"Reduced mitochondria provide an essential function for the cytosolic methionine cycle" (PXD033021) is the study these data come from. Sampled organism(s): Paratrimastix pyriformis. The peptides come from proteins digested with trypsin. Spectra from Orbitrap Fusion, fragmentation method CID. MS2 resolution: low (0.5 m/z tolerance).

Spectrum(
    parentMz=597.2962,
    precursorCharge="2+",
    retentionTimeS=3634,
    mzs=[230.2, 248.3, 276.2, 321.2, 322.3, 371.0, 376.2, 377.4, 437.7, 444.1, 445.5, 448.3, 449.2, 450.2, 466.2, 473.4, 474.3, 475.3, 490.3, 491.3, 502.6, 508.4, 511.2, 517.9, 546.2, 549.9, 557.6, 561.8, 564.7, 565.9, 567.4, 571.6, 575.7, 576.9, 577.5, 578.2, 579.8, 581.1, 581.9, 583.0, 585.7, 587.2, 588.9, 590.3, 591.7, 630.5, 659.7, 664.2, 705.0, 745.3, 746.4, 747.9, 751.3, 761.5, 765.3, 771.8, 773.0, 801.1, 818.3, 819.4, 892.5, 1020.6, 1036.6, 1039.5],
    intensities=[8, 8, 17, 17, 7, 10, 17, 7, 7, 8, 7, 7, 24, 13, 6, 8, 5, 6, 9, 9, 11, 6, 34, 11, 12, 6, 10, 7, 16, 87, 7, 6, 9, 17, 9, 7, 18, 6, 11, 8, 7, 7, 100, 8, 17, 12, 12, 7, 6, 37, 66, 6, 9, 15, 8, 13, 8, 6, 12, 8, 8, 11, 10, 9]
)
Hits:
1. [Acetyl]-MM[Oxidation]QPASNK[TMT6plex], probability 0.80
2. [Acetyl]-M[Oxidation]MQPASNK[TMT6plex], probability 0.20
From protein: DUF4203 domain-containing protein (PAPYR_6830, A0ABQ8UGZ8) | Location: 1-8
Peak annotations, taking the likeliest candidate: 745.3 [y5], 511.2 [y7(2+)], 449.2 [b3], 321.2 [b2], 376.2 [y1], 818.3 [b7], 546.2 [b4], 1020.6 [y7], 490.3 [y2], 819.4 [b7+i]